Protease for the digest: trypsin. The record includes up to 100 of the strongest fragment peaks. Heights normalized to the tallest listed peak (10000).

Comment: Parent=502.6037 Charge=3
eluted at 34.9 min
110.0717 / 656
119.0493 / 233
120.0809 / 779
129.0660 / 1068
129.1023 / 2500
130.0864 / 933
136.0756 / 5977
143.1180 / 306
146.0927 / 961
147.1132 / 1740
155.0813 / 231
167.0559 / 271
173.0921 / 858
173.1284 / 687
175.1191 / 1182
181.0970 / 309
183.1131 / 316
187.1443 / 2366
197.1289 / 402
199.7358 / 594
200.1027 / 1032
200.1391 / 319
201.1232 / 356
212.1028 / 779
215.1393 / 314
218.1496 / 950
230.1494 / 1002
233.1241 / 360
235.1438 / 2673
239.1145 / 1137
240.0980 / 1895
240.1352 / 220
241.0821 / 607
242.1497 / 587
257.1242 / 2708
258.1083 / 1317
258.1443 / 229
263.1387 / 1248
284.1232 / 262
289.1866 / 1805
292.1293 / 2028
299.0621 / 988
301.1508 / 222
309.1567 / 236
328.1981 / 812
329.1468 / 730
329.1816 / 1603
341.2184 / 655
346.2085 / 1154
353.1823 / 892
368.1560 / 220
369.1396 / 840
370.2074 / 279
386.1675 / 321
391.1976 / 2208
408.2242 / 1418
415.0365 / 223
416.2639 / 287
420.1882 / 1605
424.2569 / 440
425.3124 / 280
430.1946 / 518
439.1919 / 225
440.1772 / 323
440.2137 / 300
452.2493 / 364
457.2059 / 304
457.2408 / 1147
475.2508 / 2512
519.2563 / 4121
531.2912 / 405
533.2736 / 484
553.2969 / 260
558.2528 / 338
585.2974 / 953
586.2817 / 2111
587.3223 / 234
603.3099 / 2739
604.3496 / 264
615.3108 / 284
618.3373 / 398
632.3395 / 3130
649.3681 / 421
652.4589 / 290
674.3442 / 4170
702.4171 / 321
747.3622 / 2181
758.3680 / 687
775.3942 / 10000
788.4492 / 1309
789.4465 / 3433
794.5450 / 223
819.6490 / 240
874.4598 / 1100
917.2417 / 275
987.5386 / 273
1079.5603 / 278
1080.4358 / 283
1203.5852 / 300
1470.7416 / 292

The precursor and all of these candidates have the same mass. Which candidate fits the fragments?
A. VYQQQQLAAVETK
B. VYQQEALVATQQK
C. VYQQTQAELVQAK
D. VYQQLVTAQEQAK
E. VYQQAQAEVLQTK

D. Matched fragment ions of the b and y series: 6 for A, 5 for B, 7 for C, 13 for D and 6 for E.

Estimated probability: 0.99
What each peak is:
mz,ion
129.1023,y1-H2O
130.0864,y1-NH3
136.0756,Y immonium
147.1132,y1
155.0813,internal-TA-H2O
173.0921,internal-TA
200.1027,internal-AQ
200.1391,y2-H2O
201.1232,y2-NH3
218.1496,y2
235.1438,a2
240.0980,internal-QE-H2O
242.1497,internal-QL
257.1242,internal-QQ
258.1083,internal-QE
263.1387,b2
292.1293,internal-YQ
301.1508,internal-TAQ
328.1981,y3-H2O
329.1468,internal-AQE
329.1816,y3-NH3
341.2184,internal-QLV
346.2085,y3
368.1560,internal-QEQ-H2O
370.2074,internal-QQL
386.1675,internal-QEQ
391.1976,b3
420.1882,internal-YQQ
430.1946,internal-TAQE
457.2059,internal-AQEQ
457.2408,y4-H2O
475.2508,y4
519.2563,b4
533.2736,internal-YQQL
585.2974,y5-H2O
586.2817,y5-NH3
603.3099,y5
615.3108,b5-NH3
632.3395,b5
674.3442,y6
758.3680,y7-NH3
775.3942,y7
874.4598,y8
987.5386,y9